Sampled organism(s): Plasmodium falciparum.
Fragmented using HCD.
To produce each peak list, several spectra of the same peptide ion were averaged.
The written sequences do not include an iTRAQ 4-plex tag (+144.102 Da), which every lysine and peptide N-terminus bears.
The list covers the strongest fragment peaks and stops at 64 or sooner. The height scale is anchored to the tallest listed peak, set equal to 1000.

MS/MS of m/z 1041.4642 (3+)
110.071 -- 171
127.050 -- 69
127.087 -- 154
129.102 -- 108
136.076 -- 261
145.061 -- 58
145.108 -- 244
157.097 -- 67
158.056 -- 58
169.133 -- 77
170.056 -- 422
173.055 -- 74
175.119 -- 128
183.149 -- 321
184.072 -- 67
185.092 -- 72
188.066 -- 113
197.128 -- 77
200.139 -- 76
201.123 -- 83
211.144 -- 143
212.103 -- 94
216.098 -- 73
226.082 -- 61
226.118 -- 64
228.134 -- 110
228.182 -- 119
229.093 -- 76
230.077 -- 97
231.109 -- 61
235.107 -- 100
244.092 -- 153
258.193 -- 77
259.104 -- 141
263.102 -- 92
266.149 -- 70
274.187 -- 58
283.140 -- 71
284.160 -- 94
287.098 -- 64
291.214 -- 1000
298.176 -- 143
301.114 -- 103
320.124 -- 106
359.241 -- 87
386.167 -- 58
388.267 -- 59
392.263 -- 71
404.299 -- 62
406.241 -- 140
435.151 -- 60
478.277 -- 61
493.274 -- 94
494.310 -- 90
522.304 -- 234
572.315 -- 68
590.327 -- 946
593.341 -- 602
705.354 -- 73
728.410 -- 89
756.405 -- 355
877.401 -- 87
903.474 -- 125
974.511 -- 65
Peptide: LTYAYFAGGDAGDAFDGFDFGDDPSDK
Probability: 0.99
PTMs: only the fixed ones; Theoretical neutral mass: 3121.3709 Da; Matched intensity: 61%; Order not fixed by the main ion series: G8-F20, G21-D22
Fragment annotation:
291.214  y1 +K
406.241  y2 +D
493.274  y3 +S
590.327  y4 +P
705.354  y5 +D
877.401  y7 +GD
258.193  b1 +L
359.241  b2 +T
522.304  b3 +Y
593.341  b4 +A
756.405  b5 +Y
903.474  b6 +F
974.511  b7 +A
274.187  y1-17
572.315  y4-18
494.310  a3
728.410  a5
145.061  GD-28 internal
157.097  PS-28 internal
173.055  GD internal
185.092  PS internal
230.077  GGD internal
235.107  YA internal
244.092  GDA internal
263.102  FD internal
301.114  AGGD internal
320.124  FDG internal
435.151  DGFD internal
136.076  immonium Y
145.108  whole tag